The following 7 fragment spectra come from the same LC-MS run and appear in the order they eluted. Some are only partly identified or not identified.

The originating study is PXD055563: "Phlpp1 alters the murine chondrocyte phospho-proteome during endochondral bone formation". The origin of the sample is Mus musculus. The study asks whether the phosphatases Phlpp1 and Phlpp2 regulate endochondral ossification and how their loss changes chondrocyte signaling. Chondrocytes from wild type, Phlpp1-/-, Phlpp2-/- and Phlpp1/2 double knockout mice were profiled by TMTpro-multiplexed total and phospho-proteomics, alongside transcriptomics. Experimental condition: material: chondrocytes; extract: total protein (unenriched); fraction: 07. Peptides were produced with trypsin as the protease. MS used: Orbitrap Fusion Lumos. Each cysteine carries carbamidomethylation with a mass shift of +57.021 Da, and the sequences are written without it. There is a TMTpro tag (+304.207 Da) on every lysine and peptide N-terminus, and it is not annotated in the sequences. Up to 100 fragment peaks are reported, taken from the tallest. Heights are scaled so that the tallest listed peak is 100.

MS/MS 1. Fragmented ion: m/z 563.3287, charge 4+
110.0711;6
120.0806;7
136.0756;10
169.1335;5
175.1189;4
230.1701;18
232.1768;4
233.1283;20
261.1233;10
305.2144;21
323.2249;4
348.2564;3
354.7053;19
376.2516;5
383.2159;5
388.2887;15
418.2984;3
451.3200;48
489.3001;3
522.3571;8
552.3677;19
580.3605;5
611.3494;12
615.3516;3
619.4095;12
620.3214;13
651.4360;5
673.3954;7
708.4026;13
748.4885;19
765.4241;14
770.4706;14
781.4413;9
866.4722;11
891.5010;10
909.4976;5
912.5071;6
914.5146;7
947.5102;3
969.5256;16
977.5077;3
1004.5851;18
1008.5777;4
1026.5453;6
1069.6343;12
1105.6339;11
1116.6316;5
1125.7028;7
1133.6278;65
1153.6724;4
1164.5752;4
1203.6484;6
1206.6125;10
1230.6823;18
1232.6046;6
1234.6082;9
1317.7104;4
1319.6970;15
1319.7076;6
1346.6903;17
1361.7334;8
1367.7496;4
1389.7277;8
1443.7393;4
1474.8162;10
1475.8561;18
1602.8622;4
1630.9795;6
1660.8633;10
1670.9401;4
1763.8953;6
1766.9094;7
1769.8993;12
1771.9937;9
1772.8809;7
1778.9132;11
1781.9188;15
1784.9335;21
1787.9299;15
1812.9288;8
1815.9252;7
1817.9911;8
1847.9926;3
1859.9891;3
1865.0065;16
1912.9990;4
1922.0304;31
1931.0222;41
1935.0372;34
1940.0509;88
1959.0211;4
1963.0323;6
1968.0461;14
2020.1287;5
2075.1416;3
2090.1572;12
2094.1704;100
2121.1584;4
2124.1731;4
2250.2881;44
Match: AEDKEWIPVTK and a sodium ion in place of a proton (+21.982 Da), position not fixed by the fragments
ID confidence: low, 40%
Other contenders: none of these (low, 60%)
Ion assignments:
y1: 451.3200
y2: 552.3677
y3: 651.4360
y4: 748.4885
y8: 1630.9795
b1: 376.2516
b3: 620.3214
b5: 1203.6484
b6: 1389.7277
a1: 348.2564
a6: 1361.7334
prec: 2250.2881
intact tag: 305.2144

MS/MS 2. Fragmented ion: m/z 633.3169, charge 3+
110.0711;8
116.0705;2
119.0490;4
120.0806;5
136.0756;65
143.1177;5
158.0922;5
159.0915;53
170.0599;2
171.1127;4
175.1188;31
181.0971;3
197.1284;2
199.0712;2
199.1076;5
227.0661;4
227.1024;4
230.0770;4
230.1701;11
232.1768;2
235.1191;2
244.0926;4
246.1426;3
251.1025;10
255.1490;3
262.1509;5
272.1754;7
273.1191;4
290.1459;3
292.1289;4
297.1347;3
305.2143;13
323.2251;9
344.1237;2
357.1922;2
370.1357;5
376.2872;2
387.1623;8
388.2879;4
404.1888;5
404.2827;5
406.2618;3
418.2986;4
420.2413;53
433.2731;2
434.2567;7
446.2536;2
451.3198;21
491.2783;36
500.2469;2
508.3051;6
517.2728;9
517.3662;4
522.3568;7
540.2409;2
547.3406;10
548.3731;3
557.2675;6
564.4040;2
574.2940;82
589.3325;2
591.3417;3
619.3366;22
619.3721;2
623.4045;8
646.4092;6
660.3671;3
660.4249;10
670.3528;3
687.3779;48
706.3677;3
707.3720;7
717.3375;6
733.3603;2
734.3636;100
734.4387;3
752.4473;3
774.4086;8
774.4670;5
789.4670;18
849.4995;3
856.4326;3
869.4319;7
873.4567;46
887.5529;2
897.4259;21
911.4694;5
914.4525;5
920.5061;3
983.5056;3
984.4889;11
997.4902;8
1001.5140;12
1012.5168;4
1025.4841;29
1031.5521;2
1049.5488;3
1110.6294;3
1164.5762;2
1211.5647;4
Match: N[+0.9840]AQDYQWIGLNDR
ID confidence: very high, 99%
Other contenders: none
Molecular formula: C77[13C]7H125N21[15N]2O27
Mass error: -0.1 ppm
Backbone bonds with an ion: 12 of 12
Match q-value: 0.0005
Protein match: Aggrecan core protein (Acan, Q61282)
Residues: 1972-1984
Taxon: Mus musculus
Order not shown by the fragments: none
Ion assignments:
y1: 175.1188
y2: 290.1459
y3: 404.1888
y4: 517.2728
y5: 574.2940
y6: 687.3779
y7: 873.4567
y8: 1001.5140
y9: 1164.5762
b1: 420.2413
b2: 491.2783
b3: 619.3366
b4: 734.3636
b5: 897.4259
b6: 1025.4841
b7: 1211.5647
y1-NH3: 158.0922
y2-NH3: 273.1191
y3-NH3: 387.1623
y4-NH3: 500.2469
y5-NH3: 557.2675
y6-NH3: 670.3528
y7-NH3: 856.4326
y8-H2O: 983.5056
y8-NH3: 984.4889
b4-NH3: 717.3375
a3: 591.3417
a4: 706.3677
a5: 869.4319
a6: 997.4902
IG-CO internal: 143.1177
IG internal: 171.1127
ND internal: 230.0770
QD internal: 244.0926
YQ internal: 292.1289
WIG internal: 357.1922
imm(Y): 136.0756
imm(W): 159.0915
intact tag: 305.2143

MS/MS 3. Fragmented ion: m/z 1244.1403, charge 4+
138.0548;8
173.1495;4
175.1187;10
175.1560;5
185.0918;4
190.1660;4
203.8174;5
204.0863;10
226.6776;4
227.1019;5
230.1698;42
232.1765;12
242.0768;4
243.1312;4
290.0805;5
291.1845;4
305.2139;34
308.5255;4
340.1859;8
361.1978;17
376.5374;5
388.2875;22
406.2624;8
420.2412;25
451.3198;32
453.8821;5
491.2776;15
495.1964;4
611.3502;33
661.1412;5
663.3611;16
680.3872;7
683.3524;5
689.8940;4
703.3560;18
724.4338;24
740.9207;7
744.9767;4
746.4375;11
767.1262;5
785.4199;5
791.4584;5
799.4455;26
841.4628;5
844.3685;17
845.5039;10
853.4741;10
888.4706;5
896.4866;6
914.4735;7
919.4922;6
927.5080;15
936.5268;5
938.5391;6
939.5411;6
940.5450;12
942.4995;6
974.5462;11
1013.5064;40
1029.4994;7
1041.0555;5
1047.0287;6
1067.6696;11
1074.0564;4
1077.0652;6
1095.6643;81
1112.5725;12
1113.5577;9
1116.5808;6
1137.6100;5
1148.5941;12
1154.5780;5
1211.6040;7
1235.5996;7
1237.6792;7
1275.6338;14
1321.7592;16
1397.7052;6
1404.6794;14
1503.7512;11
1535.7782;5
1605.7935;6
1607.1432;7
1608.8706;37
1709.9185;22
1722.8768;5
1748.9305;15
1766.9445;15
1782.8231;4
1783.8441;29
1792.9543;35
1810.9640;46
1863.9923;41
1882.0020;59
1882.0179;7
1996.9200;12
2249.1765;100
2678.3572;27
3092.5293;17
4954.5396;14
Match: TQEKPEGTETTAPTTN[+0.9840]GSLGDPSKEVEYVCELCK
ID confidence: high, 90%
Other contenders: none
Molecular formula: C188[13C]28H350N44[15N]8O75S2
Mass error: +0.1 ppm
Backbone bonds with an ion: 20 of 33
Protein match: LIM and cysteine-rich domains protein 1 (Lmcd1, Q8VEE1)
Residues: 214-247
Taxon: Mus musculus
Order not shown by the fragments: Q2-E3, P5-E6, T8-E9, P13-N16, G17-D21, P22-E25
Ion assignments:
y1: 451.3198
y2: 611.3502
y3: 724.4338
y4: 853.4741
y5: 1013.5064
y6: 1112.5725
y7: 1275.6338
y8: 1404.6794
y9: 1503.7512
y13: 2249.1765
y18: 2678.3572
y22: 3092.5293
b1: 406.2624
b3: 663.3611
b4: 1095.6643
b6: 1321.7592
b7++: 689.8940
b9: 1608.8706
b10: 1709.9185
b11: 1810.9640
b12: 1882.0020
b16++: 1148.5941
y13-NH3++: 1116.5808
b11-H2O: 1792.9543
b12-H2O: 1863.9923
b18-H2O++: 1211.6040
a4: 1067.6696
PS internal: 185.0918
PE internal: 227.1019
EL internal: 243.1312
CE internal: 290.0805
PSKE internal: 746.4375
PSKEV internal: 845.5039
PSKEVE internal: 974.5462
intact tag: 305.2139

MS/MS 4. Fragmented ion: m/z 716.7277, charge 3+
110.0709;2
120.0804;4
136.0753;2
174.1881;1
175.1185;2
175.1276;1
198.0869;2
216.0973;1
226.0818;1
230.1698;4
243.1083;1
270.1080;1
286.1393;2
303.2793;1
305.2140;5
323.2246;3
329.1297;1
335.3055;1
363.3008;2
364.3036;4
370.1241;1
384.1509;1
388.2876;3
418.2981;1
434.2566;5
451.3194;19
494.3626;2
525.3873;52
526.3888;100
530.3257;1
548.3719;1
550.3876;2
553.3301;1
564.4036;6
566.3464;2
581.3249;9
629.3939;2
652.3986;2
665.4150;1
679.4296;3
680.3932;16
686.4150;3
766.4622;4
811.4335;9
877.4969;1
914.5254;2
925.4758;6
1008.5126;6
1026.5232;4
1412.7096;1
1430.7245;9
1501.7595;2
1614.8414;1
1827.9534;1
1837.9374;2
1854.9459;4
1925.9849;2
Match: EFVMNTINQSDIK via the M+1 peak
ID confidence: very high, 99%
Other contenders: none
Molecular formula: C82[13C]14H157N19[15N]4O29S
Backbone bonds with an ion: 10 of 12
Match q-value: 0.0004
Protein match: Pre-mRNA cleavage complex 2 protein Pcf11 (Pcf11, G3X9Z4)
Residues: 317-329
Taxon: Mus musculus
Order not shown by the fragments: I7-Q9
Ion assignments:
y1: 451.3194
y2: 564.4036
y3: 679.4296
y4: 766.4622
b1: 434.2566
b2: 581.3249
b3: 680.3932
b4: 811.4335
b5: 925.4758
b6: 1026.5232
y5-NH3: 877.4969
b6-H2O: 1008.5126
a2: 553.3301
a3: 652.3986
imm(F): 120.0804
intact tag: 305.2140

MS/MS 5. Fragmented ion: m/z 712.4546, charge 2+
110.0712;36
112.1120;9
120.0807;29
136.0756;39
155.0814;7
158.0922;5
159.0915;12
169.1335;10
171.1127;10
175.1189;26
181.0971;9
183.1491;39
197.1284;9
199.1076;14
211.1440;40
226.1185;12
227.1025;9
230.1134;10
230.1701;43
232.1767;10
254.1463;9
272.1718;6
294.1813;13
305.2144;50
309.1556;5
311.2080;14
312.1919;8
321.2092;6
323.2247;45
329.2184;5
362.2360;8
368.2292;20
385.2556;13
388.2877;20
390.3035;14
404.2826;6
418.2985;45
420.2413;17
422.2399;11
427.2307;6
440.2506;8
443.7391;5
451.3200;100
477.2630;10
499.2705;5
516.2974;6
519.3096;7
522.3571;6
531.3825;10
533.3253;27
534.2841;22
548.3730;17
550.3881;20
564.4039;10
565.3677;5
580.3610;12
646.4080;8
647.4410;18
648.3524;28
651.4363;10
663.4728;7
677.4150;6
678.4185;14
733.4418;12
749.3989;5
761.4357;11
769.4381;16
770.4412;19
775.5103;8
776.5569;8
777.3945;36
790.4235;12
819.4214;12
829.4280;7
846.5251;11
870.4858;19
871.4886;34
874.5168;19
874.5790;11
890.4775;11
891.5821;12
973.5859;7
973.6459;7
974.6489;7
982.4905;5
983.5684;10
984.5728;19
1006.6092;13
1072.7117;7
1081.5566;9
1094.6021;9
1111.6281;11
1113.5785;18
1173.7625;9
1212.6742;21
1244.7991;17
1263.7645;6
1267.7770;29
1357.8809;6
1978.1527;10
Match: LN[+0.9840]DLLVK
ID confidence: high, 90%
Other contenders: IN[+0.9840]DLLVK (very low, 10%)
Molecular formula: C53[13C]14H116N10[15N]4O18
Mass error: +0.2 ppm
Backbone bonds with an ion: 6 of 6
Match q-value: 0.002
Order not shown by the fragments: none
Ion assignments, assuming the first:
y1: 451.3200
y2: 550.3881
y3: 663.4728
y4: 776.5569
y5: 891.5821
y6: 1006.6092
b1: 418.2985
b2: 533.3253
b3: 648.3524
b4: 761.4357
b5: 874.5168
b6: 973.5859
b2-NH3: 516.2974
a1: 390.3035
a4: 733.4418
a5: 846.5251
intact tag: 305.2144

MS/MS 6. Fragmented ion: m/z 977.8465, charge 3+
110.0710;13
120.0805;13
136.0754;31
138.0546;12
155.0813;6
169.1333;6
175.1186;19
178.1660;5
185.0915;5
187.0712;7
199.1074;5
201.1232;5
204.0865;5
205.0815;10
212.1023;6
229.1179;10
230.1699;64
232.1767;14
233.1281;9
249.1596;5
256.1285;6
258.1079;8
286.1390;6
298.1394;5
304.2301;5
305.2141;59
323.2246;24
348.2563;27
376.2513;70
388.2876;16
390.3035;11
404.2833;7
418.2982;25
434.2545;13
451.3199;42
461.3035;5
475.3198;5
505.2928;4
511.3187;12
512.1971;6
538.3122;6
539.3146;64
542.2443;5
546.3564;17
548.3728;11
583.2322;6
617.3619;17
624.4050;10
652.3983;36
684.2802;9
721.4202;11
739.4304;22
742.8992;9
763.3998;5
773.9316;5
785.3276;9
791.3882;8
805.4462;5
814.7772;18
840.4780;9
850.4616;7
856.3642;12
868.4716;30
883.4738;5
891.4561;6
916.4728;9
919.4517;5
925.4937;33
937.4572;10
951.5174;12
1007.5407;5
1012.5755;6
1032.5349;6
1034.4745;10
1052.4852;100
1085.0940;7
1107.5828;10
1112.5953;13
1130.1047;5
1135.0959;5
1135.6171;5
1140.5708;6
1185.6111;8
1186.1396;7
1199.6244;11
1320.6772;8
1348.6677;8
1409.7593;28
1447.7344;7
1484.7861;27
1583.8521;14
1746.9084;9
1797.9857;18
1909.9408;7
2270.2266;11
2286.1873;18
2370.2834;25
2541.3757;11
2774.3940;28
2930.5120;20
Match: AYLSEGPYYVKPVATTAVEGAD + a sodium ion in place of a proton (+21.982 Da) (site open)
ID confidence: high, 90%
Other contenders: none
Protein match: 26S proteasome non-ATPase regulatory subunit 5 (Psmd5, Q8BJY1)
Residues: 483-504
Taxon: Mus musculus
Ion assignments:
y2: 205.0815
y5: 512.1971
y6: 583.2322
y7: 684.2802
y8: 785.3276
y9: 856.3642
y11: 1052.4852
y12: 1484.7861
y12++: 742.8992
y13: 1583.8521
y14: 1746.9084
y17++: 1032.5349
y19++: 1140.5708
b1: 376.2513
b2: 539.3146
b3: 652.3983
b4: 739.4304
b5: 868.4716
b6: 925.4937
b8: 1185.6111
b9: 1348.6677
b10: 1447.7344
y2-H2O: 187.0712
y11-H2O: 1034.4745
b4-H2O: 721.4202
b5-H2O: 850.4616
a1: 348.2563
a2: 511.3187
a3: 624.4050
a5: 840.4780
a9: 1320.6772
GP internal: 155.0813
LS internal: 201.1232
imm(Y): 136.0754
intact tag: 305.2141

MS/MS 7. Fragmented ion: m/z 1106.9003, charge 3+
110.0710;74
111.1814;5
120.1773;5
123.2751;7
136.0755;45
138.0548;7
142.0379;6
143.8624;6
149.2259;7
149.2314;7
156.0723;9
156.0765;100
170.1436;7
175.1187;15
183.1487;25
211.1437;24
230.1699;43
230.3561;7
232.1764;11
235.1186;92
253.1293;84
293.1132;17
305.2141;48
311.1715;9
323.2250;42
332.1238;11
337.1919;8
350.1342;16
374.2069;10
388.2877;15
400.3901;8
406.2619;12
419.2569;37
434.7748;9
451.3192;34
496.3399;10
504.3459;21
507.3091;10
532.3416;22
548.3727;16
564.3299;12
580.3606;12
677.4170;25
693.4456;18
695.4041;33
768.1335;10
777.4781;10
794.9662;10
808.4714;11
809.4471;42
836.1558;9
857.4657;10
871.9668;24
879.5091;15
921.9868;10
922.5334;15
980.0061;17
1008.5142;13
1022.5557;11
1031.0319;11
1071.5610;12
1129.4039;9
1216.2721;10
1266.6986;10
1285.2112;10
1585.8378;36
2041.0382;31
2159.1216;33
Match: NIYNLNEDEELTHYGQSLADIEK via the M+2 peak
ID confidence: high, 90%
Other contenders: none
Molecular formula: C133[13C]14H228N32[15N]4O50
Backbone bonds with an ion: 10 of 22
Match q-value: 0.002
Protein match: Nucleolar protein 14 (Nop14, Q8R3N1)
Residues: 117-139
Taxon: Mus musculus
Order not shown by the fragments: N6-L18
Ion assignments:
y1: 451.3192
y2: 580.3606
y3: 693.4456
y4: 808.4714
y5: 879.5091
b1: 419.2569
b2: 532.3416
b3: 695.4041
b4: 809.4471
b5: 922.5334
a2: 504.3459
imm(H): 110.0710
imm(Y): 136.0755
intact tag: 305.2141